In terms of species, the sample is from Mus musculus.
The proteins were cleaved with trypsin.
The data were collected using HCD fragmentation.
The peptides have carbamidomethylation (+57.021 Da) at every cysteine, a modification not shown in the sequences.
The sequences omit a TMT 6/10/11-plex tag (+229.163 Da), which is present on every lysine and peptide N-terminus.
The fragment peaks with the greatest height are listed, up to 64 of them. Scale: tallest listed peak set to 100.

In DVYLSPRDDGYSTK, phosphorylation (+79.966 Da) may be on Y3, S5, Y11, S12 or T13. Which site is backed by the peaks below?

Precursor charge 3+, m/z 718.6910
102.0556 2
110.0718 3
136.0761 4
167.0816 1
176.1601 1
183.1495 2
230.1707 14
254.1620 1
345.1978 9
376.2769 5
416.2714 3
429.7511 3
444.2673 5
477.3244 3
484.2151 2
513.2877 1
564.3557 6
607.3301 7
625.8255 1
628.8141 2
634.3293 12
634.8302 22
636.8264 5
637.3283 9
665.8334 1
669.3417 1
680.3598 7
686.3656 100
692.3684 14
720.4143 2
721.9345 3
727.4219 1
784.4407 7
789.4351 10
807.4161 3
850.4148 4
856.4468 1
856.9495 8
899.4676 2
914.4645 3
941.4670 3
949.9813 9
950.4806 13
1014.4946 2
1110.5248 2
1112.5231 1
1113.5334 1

Agreement with b3 at 607.3301 and b4 at 720.4143 is found for S5 but not for Y3. Checked against y9^2 at 634.3293, y5 at 784.4407 and y7 at 1014.4946: S5 fits, no fit for Y11. Compatible with y3 at 564.3557, y9^2 at 634.3293 and y5 at 784.4407: S5. Not compatible: S12. Answer: S5 (DVYLS(+79.97)PRDDGYSTK).

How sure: near certain, 99%
Assigned peaks:
| m/z | ion |
|---|---|
| 376.2769 | y1 |
| 477.3244 | y2 |
| 564.3557 | y3 |
| 727.4219 | y4 |
| 784.4407 | y5 |
| 899.4676 | y6 |
| 1014.4946 | y7 |
| 634.3293 | y9^2 |
| 345.1978 | b1 |
| 444.2673 | b2 |
| 607.3301 | b3 |
| 720.4143 | b4 |
| 856.4468 | y13-H3PO4^2 |
| 789.4351 | b5-H3PO4 |
| 636.8264 | b9-H3PO4^2 |
| 416.2714 | a2 |
| 484.2151 | PRDD internal |
| 136.0761 | Imm-Y |
| 230.1707 | whole tag |